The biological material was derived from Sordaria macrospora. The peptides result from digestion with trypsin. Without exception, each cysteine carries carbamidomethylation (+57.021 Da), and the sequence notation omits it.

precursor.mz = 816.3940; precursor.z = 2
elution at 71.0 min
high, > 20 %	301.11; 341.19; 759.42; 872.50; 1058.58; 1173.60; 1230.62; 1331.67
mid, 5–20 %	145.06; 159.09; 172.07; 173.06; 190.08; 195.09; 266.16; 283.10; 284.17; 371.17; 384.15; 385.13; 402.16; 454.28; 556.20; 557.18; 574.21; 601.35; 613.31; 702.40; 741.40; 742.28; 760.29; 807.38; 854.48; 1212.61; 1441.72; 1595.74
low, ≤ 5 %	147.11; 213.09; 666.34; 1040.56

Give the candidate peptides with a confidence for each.
DGQTGDWIGTFLGHK
Certainty: almost certain
Could also be: -

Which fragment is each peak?
759.42  y7
1230.62  y11
872.50  y8
1058.58  y9
1331.67  y12
341.19  y3
301.11  b3
1173.60  y10
601.35  y5
173.06  b2
402.16  b4
741.40  y7-H2O
454.28  y4
284.17  y2
702.40  y6
556.20  b6-H2O
384.15  b4-H2O
159.09  imm. W
283.10  b3-H2O
742.28  b7-H2O
760.29  b7
195.09  int GH
266.16  y2-H2O
574.21  b6
854.48  y8-H2O
1441.72  y13-H2O
557.18  b6-NH3
1212.61  y11-H2O
385.13  b4-NH3
807.38  parent-H2O²⁺
145.06  a2
666.34  y12²⁺
1040.56  y9-H2O
147.11  y1